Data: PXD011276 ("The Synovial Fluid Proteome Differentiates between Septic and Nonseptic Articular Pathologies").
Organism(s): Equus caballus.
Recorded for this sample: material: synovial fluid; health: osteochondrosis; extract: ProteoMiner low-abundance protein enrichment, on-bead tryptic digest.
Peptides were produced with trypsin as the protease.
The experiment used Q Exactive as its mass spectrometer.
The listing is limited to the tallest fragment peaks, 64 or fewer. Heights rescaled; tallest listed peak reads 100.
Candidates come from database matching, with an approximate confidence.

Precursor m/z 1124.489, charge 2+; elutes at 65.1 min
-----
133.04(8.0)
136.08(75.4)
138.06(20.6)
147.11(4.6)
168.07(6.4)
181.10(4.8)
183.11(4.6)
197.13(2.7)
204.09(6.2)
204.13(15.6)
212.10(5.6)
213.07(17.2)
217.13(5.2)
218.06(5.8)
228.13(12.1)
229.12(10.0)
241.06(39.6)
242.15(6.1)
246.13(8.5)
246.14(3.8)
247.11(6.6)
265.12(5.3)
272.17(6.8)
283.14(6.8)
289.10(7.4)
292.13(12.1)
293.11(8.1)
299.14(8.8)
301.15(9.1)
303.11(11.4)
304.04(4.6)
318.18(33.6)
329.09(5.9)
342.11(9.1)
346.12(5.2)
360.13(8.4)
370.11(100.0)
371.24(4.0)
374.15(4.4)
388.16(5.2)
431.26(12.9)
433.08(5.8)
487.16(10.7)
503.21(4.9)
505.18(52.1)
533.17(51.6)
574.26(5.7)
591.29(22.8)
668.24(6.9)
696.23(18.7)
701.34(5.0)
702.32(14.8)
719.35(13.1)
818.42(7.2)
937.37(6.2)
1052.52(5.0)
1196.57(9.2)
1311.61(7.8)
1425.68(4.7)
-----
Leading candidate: C(pyrocam)PEYYQLDGSSFVQC(cam)INGK
Reliability: 0.75
Close rivals: another sequence or form (0.25)
Observed mass: 2246.963 Da
Matched peaks: b3 370.11 | imm. Y 136.08 | a4 505.18 | b4 533.17 | b2 241.06 | y3 318.18 | y5 591.29 | b5 696.23 | a2 213.07 | y2 204.13 | y6-NH3 702.32 | y6 719.35 | y4 431.26 | int. VQ 228.13 | int. YQ 292.13 | int. LD 229.12 | y11 1196.57 | y3-NH3 301.15 | a3 342.11 | int. EY 293.11 | imm. C(cam) 133.04 | y12 1311.61 | int. QC(cam) 289.10 | y7 818.42 | a5 668.24 | b7 937.37 | int. QL 242.15 | y5-NH3 574.26 | int. EY-CO 265.12 | int. VQC(cam) 388.16 | y9 1052.52 | y1 147.11